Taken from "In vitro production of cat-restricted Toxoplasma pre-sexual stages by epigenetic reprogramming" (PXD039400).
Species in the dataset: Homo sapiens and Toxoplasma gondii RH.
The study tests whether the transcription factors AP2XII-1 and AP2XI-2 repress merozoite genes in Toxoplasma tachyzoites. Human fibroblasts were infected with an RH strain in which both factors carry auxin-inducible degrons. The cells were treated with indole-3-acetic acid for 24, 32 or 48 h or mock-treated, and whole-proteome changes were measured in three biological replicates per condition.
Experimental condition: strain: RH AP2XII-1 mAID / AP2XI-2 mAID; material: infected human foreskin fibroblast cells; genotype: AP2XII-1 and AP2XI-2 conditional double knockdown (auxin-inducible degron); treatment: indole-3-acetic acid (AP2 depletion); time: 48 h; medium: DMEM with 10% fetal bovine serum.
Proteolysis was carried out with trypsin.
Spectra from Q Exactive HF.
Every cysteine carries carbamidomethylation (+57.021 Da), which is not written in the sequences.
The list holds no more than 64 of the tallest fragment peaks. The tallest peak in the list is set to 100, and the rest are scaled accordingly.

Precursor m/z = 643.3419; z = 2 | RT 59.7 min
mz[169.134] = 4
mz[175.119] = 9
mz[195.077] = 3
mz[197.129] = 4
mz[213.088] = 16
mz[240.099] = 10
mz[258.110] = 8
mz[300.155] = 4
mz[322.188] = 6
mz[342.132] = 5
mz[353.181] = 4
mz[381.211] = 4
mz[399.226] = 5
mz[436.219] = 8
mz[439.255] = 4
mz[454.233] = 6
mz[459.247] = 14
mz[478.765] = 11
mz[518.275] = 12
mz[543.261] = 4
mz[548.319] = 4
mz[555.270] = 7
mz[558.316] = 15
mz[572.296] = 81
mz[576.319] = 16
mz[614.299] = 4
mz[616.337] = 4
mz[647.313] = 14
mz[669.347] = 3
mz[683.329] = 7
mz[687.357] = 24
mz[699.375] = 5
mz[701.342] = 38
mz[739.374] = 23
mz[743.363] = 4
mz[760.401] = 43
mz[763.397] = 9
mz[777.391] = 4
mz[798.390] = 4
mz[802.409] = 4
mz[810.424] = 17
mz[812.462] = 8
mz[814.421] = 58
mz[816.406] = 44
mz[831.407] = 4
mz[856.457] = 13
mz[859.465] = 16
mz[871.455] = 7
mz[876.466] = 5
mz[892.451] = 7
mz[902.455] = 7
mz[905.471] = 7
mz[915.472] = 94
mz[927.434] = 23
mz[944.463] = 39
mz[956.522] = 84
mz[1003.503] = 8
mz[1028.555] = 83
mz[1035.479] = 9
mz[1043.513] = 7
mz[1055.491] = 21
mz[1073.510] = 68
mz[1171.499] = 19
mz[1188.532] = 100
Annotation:
m/z 381.211: y3 +YAK
m/z 518.275: y4 +H
m/z 647.313: y5 +E
m/z 760.401: y6 +I
m/z 859.465: y7 +V
m/z 956.522: y8 +P
m/z 478.765: y8++
m/z 905.471: b8
m/z 743.363: y6-NH3
m/z 213.088: b2-H2O
Peptide: ETVPVIEHYAK 0.99
PTMs: none
Elemental formula: C59H92N14O18
Calculated monoisotopic mass: 1284.6714 Da
Precursor mass error: -1.7 ppm
Share of listed intensity explained: 17%
Taxon: Toxoplasma gondii